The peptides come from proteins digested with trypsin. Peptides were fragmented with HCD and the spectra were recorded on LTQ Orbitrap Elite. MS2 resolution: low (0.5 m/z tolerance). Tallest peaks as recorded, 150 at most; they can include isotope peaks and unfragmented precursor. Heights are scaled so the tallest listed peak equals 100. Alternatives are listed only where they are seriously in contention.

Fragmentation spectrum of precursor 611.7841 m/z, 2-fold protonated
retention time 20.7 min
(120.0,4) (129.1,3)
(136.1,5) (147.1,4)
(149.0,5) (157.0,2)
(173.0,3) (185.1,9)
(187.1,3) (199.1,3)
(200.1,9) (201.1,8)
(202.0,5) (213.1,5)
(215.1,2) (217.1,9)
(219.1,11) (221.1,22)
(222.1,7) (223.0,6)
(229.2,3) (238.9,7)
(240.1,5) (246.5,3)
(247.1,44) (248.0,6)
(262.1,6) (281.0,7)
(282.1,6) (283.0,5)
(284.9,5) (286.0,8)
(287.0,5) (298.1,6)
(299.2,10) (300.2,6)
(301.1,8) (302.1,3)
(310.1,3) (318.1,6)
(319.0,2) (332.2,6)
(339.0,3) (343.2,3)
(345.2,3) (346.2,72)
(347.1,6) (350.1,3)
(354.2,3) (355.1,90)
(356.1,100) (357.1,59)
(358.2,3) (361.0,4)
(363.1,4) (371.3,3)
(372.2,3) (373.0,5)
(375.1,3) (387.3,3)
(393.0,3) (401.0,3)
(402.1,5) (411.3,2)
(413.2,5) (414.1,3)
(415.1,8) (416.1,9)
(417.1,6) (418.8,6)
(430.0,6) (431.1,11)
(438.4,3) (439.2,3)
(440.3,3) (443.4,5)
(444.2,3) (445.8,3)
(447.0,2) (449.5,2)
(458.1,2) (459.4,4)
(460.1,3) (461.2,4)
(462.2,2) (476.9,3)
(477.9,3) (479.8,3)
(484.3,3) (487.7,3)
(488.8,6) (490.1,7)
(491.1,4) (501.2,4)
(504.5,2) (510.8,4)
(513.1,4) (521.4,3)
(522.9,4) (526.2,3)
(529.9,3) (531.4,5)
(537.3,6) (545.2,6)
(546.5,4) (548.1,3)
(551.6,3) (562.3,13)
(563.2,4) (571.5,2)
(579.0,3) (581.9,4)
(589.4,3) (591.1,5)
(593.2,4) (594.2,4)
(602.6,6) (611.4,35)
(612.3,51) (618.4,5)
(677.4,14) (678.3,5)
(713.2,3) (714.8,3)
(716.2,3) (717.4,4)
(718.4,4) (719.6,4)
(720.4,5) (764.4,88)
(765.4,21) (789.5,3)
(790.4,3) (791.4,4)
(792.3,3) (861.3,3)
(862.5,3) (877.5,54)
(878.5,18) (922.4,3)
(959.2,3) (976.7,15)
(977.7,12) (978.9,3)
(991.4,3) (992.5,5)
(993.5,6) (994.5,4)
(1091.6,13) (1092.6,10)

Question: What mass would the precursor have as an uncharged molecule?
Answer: First m/z − 1.00728, then × 2: 1221.554 Da.

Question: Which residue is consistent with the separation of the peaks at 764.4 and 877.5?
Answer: gap=113.1; residue=leucine or isoleucine (L/I); residue mass=113.1

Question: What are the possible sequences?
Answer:
1. MDVISDTENAK (confident, 99%)

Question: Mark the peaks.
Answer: {"764.4": "y7", "346.2": "b3", "877.5": "y8", "247.1": "b2", "765.4": "y7 iso1", "878.5": "y8 iso1", "976.7": "y9", "677.4": "y6", "1091.6": "y10", "562.3": "y5", "977.7": "y9 iso1", "219.1": "a2", "1092.6": "y10 iso1", "200.1": "y2-H2O", "332.2": "y3", "678.3": "y6 iso1", "461.2": "y4", "563.2": "y5 iso1", "459.4": "b4", "147.1": "y1"}

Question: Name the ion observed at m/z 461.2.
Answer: The ion at m/z 461.2 is y4, corresponding to the last 4 residues (ENAK), charge 1+.